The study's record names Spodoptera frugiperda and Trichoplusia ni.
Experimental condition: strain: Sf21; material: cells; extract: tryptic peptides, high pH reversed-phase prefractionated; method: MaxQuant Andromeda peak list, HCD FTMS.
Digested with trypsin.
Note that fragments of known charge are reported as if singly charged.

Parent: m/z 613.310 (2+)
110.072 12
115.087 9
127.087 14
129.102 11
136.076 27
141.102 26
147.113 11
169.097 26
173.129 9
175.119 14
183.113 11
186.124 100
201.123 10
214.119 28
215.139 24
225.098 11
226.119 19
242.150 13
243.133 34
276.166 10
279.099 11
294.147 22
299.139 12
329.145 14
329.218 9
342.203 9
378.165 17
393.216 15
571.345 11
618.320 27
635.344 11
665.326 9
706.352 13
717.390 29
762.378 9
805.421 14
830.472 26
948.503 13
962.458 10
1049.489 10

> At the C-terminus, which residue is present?
K (lysine).

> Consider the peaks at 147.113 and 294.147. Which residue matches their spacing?
The spacing comes out at 147.034. That corresponds to methionine (M) with oxidation, residue mass 147.035.

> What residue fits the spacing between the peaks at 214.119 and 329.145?
The residue mass of aspartate (D) is 115.027, which matches the gap of 115.026.

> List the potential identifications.
NVDYVIEVM[+15.9949]K
Conf.: high, 99%

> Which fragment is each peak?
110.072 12 unassigned
115.087 9 unassigned
127.087 14 unassigned
129.102 11 y1-H2O
136.076 27 imm(Y)
141.102 26 unassigned
147.113 11 y1
169.097 26 unassigned
173.129 9 unassigned
175.119 14 unassigned
183.113 11 unassigned
186.124 100 a2
201.123 10 unassigned
214.119 28 b2
215.139 24 int(IE-CO)
225.098 11 unassigned
226.119 19 unassigned
242.150 13 unassigned
243.133 34 int(IE)
276.166 10 unassigned
279.099 11 int(DY)
294.147 22 y2
299.139 12 unassigned
329.145 14 b3
329.218 9 y3-CH4SO
342.203 9 int(VIE)
378.165 17 int(VDY)
393.216 15 y3
571.345 11 y5-CH4SO
618.320 27 y5-NH3
635.344 11 y5
665.326 9 unassigned
706.352 13 unassigned
717.390 29 y6-NH3
762.378 9 unassigned
805.421 14 unassigned
830.472 26 unassigned
948.503 13 y8-CH4SO
962.458 10 unassigned
1049.489 10 unassigned

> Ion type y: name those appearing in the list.
y1, y2, y3 and y5.